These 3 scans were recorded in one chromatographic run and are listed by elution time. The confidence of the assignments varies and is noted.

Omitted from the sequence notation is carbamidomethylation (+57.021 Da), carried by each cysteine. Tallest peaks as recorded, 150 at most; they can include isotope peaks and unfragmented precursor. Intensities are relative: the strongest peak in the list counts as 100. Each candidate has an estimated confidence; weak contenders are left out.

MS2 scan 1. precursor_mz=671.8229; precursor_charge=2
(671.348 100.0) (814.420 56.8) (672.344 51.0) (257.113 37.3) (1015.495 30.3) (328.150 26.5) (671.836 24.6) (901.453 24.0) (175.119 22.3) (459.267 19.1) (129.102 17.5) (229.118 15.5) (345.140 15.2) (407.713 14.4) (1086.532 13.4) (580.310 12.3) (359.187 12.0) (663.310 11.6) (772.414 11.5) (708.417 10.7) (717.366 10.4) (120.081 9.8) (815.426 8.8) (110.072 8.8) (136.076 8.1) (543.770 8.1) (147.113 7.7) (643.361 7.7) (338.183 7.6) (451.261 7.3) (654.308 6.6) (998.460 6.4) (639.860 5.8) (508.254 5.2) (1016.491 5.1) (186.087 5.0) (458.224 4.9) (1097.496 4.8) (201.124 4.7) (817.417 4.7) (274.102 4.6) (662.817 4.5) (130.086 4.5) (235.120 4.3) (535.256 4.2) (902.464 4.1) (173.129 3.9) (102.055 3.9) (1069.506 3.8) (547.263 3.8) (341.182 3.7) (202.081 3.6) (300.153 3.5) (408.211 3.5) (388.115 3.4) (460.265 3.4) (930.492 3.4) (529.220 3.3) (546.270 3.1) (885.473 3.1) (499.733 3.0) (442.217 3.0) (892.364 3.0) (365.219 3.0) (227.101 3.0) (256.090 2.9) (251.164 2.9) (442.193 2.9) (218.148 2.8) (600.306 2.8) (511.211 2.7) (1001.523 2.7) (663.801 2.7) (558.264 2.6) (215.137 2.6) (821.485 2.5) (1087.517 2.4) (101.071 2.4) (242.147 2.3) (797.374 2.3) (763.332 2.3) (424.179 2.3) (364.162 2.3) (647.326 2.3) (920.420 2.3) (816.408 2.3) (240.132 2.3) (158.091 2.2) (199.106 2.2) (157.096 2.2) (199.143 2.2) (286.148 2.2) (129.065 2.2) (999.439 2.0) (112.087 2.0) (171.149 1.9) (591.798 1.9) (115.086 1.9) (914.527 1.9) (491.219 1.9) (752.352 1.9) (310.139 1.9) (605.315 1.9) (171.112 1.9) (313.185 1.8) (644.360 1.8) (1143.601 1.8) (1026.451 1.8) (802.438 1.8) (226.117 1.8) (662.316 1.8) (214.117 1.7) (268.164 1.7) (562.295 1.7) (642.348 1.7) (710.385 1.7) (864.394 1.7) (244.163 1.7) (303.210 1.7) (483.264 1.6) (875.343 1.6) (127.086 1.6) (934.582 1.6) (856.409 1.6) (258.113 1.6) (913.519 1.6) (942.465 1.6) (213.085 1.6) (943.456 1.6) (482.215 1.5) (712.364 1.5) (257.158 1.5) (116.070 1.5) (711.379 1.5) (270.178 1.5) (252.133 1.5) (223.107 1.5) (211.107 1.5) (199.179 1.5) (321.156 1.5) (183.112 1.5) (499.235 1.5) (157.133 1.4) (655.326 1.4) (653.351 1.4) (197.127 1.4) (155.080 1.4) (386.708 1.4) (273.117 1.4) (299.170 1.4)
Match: not identified
Precursor neutral mass: 1341.631 Da

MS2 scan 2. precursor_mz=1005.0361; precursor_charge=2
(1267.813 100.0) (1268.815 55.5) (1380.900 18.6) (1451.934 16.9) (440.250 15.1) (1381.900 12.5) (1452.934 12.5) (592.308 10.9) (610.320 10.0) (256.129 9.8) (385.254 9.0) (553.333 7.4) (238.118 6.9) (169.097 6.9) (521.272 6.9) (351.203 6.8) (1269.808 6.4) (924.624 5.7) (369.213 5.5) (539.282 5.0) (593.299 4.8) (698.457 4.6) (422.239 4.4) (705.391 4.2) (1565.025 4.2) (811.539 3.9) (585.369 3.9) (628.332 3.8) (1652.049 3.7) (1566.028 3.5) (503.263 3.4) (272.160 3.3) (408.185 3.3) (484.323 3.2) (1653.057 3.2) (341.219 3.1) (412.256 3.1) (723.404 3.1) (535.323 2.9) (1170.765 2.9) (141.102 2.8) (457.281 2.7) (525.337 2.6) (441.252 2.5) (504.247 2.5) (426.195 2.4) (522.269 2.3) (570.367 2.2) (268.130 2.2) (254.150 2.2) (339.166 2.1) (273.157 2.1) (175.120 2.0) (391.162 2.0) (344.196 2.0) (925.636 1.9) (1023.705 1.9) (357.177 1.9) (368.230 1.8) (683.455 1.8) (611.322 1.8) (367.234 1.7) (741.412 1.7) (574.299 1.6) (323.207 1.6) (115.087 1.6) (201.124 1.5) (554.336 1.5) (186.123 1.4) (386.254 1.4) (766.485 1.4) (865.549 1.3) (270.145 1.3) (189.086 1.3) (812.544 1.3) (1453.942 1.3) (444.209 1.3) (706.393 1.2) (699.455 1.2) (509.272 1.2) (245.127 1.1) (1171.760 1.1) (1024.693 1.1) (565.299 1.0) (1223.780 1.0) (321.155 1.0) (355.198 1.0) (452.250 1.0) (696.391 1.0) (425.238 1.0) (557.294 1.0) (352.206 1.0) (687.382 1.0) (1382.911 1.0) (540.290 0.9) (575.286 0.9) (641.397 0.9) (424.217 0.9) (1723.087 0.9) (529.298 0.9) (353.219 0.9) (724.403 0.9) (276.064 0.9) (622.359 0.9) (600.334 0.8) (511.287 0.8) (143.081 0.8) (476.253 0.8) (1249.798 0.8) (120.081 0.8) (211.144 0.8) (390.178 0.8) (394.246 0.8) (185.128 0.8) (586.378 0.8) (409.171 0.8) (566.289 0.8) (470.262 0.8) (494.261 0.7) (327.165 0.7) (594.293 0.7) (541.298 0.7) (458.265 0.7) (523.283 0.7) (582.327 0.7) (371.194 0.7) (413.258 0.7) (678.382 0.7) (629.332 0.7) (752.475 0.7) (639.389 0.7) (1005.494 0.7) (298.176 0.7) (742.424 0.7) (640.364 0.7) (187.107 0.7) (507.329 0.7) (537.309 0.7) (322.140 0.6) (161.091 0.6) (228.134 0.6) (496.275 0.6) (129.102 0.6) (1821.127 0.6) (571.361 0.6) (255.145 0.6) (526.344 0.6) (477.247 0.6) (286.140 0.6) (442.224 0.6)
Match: not identified
Precursor neutral mass: 2008.058 Da
A peptide near this m/z would explain some peaks: STPASLALPFVLILTVPLR, charge 2, m/z 1004.61; its peaks: 175.12 = y(1)+; 189.09 = b(2)+; 286.14 = b(3)+; 357.18 = b(4)+; 385.25 = y(3)+; 444.21 = b(5)+; 484.32 = y(4)+; 557.29 = b(6)+; 585.37 = y(5)+; 628.33 = b(7)+; 698.46 = y(6)+; 741.41 = b(8)+; 811.54 = y(7)+; 924.62 = y(8)+; 1170.77 = y(10)+; 1267.81 = y(11)+; 1380.90 = y(12)+; 1451.93 = y(13)+; 1565.03 = y(14)+; 1652.05 = y(15)+; 1723.09 = y(16)+

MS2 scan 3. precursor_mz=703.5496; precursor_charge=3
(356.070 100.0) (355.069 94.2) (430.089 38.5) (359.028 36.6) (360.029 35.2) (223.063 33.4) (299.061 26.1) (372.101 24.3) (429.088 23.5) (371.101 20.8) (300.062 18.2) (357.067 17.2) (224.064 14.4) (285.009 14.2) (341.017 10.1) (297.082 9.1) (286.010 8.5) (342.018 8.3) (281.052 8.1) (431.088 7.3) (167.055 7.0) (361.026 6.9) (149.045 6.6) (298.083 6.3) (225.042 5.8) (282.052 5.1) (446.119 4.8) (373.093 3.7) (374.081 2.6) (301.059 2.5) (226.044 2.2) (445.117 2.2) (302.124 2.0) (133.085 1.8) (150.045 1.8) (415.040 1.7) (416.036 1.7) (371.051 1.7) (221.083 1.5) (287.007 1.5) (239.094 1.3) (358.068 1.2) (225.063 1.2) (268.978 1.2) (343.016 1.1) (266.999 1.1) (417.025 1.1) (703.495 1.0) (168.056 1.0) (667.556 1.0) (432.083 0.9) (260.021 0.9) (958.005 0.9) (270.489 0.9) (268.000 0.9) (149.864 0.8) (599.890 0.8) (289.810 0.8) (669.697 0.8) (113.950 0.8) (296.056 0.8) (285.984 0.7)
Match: unknown
Precursor neutral mass: 2107.627 Da

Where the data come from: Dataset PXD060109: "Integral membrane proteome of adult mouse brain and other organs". The sample is from Mus musculus. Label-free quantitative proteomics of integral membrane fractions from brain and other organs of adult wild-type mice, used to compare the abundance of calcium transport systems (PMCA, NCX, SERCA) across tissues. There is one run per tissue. Conditions of this sample: genotype: wild type; material: spleen; extract: integral membrane fraction (carbonate-extracted); time: adult. Peptides were produced with trypsin as the protease.